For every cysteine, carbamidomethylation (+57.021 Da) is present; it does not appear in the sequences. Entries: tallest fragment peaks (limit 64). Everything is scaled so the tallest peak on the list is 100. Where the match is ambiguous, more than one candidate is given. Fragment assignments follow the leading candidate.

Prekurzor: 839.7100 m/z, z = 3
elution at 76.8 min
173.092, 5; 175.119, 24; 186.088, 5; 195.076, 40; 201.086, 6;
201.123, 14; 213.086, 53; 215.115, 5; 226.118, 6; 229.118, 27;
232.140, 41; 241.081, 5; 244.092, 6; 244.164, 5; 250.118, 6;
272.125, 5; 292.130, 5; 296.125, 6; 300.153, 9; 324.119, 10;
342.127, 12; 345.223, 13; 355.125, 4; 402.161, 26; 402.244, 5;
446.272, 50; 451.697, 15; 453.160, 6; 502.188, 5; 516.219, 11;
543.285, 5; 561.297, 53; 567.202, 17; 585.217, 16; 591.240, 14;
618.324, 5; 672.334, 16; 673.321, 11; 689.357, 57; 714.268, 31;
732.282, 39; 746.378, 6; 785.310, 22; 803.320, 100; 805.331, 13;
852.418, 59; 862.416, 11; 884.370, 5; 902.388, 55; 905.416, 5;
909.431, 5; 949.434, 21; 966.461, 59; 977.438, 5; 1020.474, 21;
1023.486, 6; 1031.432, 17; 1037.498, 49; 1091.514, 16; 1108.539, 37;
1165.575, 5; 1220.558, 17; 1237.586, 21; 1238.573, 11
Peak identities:
  852.418 y(7)
  966.461 y(8)
  689.357 y(6)
  561.297 y(5)
  446.272 y(4)
  1037.498 y(9)
  232.140 y(2)
  1108.539 y(10)
  229.118 int VE
  175.119 y(1)
  949.434 y(8)-NH3
  1237.586 y(11)
  1020.474 y(9)-NH3
  1220.558 y(11)-NH3
  672.334 y(6)-NH3
  1091.514 y(10)-NH3
  201.123 int VE-CO
  591.240 b(4)
  345.223 y(3)
  300.153 int AVE
  296.125 b(4)^2
  201.086 int EA
  244.092 int EN
  543.285 y(5)-H2O
  186.088 int AN
  215.115 y(2)-NH3
  272.125 int EAA
  173.092 int EA-CO
  292.130 int YQ
Shortlist:
#1 (carb)-MREMEENFAVEAANYQDTIGR (confidence 99%)
Modified residues: carbamylation on the N-terminus
Chemical formula: C104H161N31O38S2
Precursor error: +0.9 ppm
Backbone bonds with an ion: 12 of 20
Precursor neutral mass: 2516.108 Da
Residues the ladder does not order: M1-M4, E5-V10

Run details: The sample is from Homo sapiens. Cryosections lysed in urea/ammonium bicarbonate, reduced, alkylated, trypsin digested; SCX microspin fractionation with KCl step elution (0–500 mM), C18 desalting; nano-LC C18 50 cm 3 h gradient, Q Exactive top10 DDA HCD. Sample conditions: material: lymph node metastasis tissue; clinical group: metastatic melanoma; extract: tryptic peptides, SCX fractionated; method: nano-LC C18, Q Exactive top10 DDA; fraction: SCX fraction 100 mM KCl. Fragment ions were generated by HCD.